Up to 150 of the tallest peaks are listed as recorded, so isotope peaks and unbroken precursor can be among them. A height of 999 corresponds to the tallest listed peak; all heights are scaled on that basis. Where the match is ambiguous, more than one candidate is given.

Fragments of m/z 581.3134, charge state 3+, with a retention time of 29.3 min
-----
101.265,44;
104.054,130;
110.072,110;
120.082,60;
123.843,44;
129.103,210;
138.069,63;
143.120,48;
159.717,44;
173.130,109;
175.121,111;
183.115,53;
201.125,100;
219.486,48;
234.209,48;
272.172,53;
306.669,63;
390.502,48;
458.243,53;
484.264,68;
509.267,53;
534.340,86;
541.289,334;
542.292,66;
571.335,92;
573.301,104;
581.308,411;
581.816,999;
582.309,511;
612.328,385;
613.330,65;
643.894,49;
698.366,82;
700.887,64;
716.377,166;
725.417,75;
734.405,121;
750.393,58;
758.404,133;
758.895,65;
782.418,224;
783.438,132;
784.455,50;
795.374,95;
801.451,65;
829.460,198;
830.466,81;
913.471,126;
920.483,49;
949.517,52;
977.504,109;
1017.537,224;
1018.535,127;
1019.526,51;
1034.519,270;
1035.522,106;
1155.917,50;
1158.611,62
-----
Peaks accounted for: y1 +R at 175.12 | y4 +ATH at 484.26 | y5 +G at 541.29 | y6 +A at 612.33 | y6++ at 306.67 | y7 +L at 725.42 | y8 +G at 782.42 | y9 +M at 913.47 | b6 at 716.38 | b7 +I at 829.46 | b9 +MG at 1017.54 | b9++ at 509.27 | b6-H2O at 698.37 | int. SI-CO at 173.13 | int. SI-H2O at 183.12 | int. SI at 201.13 | immonium M at 104.05 | immonium H at 110.07 | immonium F at 120.08 | y5 M+1 at 542.29 | y6 M+1 at 613.33 | b7 M+1 at 830.47 | b9 M+1 at 1018.54
Sequences that fit:
  EFRVPSIMGLAGATHR (prob. 0.99)
PTMs: none
Calculated monoisotopic mass: 1740.9094 Da
Precursor mass error: +5.2 ppm
Bonds covered: 8 of 15
From protein: Phosphoenolpyruvate synthase (C3Y92_01910, A0A4P6HTA3)
Protein positions: 532-547
Order taken from the database: E1-S6, A13-H15

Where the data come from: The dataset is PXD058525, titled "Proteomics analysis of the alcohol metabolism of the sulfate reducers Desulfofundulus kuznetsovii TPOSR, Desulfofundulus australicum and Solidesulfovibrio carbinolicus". Sample conditions: material: cells; genotype: wild type; treatment: electron donor: ethanol; dose: 20 mM; medium: sulfate basal medium with cobalt and vitamin B12; time: mid-exponential phase. Enzyme: trypsin. How were the spectra acquired? On Orbitrap Exploris 480, using HCD.